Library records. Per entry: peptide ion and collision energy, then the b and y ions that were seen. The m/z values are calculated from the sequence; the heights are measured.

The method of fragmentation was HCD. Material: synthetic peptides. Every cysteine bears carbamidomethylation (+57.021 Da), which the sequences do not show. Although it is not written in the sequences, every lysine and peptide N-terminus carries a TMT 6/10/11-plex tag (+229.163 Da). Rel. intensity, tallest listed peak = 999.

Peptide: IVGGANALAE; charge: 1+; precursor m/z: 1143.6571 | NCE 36
* 343.254  999 = b1
* 442.323  430 = b2
* 499.344  230 = b3
* 556.366  340 = b4
* 627.403  300 = b5
* 741.446  699 = b6
* 812.483  569 = b7
* 925.567  200 = b8
* 996.604  100 = b9

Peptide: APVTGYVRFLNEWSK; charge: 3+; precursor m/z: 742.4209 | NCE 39
* 301.207  999 = b1
* 376.276  749 = y1
* 398.260  60 = b2
* 463.308  460 = y2
* 497.328  180 = b3
* 537.319  80 = b8^2
* 598.376  140 = b4
* 649.387  390 = y3
* 654.867  40 = y8^2
* 655.398  390 = b5
* 724.417  80 = b11^2
* 778.430  150 = y4
* 788.938  60 = b12^2
* 814.443  40 = y11^2
* 818.461  400 = b6
* 864.967  80 = y12^2
* 892.473  250 = y5
* 914.501  40 = y13^2
* 917.529  110 = b7
* 963.028  440 = y14^2
* 1005.557  150 = y6
* 1152.625  130 = y7

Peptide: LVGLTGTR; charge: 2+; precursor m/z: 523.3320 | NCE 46
* 175.119  999 = y1
* 276.167  30 = y2
* 333.188  50 = y3
* 343.254  500 = b1
* 434.236  60 = y4
* 442.323  220 = b2
* 499.344  689 = b3
* 547.320  20 = y5
* 604.341  150 = y6
* 612.428  240 = b4
* 703.410  160 = y7
* 713.476  50 = b5
* 770.497  70 = b6

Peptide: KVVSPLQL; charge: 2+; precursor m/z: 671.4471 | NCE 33
* 260.160  110 = y2
* 373.245  10 = y3
* 436.802  280 = b4^2
* 470.297  120 = y4
* 485.328  40 = b5^2
* 541.871  500 = b6^2
* 557.329  50 = y5
* 587.428  60 = b1
* 605.900  999 = b7^2
* 686.497  70 = b2
* 785.565  130 = b3
* 872.597  200 = b4
* 1082.734  140 = b6

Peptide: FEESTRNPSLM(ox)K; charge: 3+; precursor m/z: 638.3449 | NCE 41
* 376.276  999 = y1
* 377.239  384 = b1
* 490.256  960 = b6^2
* 506.281  557 = b2
* 523.311  96 = y2
* 547.277  365 = b7^2
* 635.324  768 = b3
* 639.320  384 = b9^2
* 695.862  288 = b10^2
* 722.356  403 = b4
* 820.480  77 = y5
* 823.404  384 = b5
* 979.505  58 = b6
* 1093.548  58 = b7
* 1536.789  346 = y11

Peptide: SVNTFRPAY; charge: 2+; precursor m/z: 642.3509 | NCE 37
* 182.081  70 = y1
* 253.118  130 = y2
* 317.202  450 = b1
* 350.171  539 = y3
* 416.271  370 = b2
* 467.769  979 = b6^2
* 506.272  90 = y4
* 516.295  90 = b7^2
* 530.314  649 = b3
* 551.814  170 = b8^2
* 631.361  999 = b4
* 653.341  160 = y5
* 754.388  120 = y6
* 778.430  400 = b5
* 868.431  230 = y7
* 934.531  40 = b6
* 967.500  250 = y8

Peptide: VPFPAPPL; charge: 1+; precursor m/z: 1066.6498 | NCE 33
* 229.155  130 = y2
* 326.207  999 = y3
* 329.239  569 = b1
* 397.245  20 = y4
* 426.291  70 = b2
* 494.297  120 = y5
* 573.360  380 = b3
* 641.366  40 = y6
* 670.413  40 = b4
* 738.419  150 = y7
* 741.450  430 = b5
* 838.502  10 = b6

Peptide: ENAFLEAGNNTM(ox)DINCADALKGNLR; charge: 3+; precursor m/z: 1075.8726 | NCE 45
* 175.119  280 = y1
* 288.203  60 = y2
* 359.213  390 = b1
* 402.246  60 = y3
* 408.766  20 = y5^2
* 459.267  200 = y4
* 473.256  609 = b2
* 500.827  230 = y7^2
* 544.293  859 = b3
* 558.340  30 = y8^2
* 691.361  999 = b4
* 787.438  90 = y12^2
* 804.445  519 = b5
* 816.525  60 = y5
* 929.609  30 = y6
* 933.488  480 = b6
* 1000.646  340 = y7
* 1004.525  150 = b7
* 1061.547  90 = b8
* 1115.673  60 = y8
* 1175.589  70 = b9
* 1186.711  70 = y9
* 1346.741  50 = y10
* 1460.784  70 = y11

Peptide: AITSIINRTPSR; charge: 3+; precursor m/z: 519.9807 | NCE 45
* 175.119  999 = y1
* 262.151  50 = y2
* 301.207  539 = b1
* 308.680  30 = y5^2
* 359.204  320 = y3
* 414.291  410 = b2
* 460.251  190 = y4
* 478.785  20 = y8^2
* 515.339  480 = b3
* 522.301  40 = y9^2
* 549.845  70 = b8^2
* 572.825  40 = y10^2
* 602.371  889 = b4
* 629.367  40 = y11^2
* 692.411  50 = b11^2
* 715.455  190 = b5
* 843.480  50 = y7
* 1144.643  30 = y10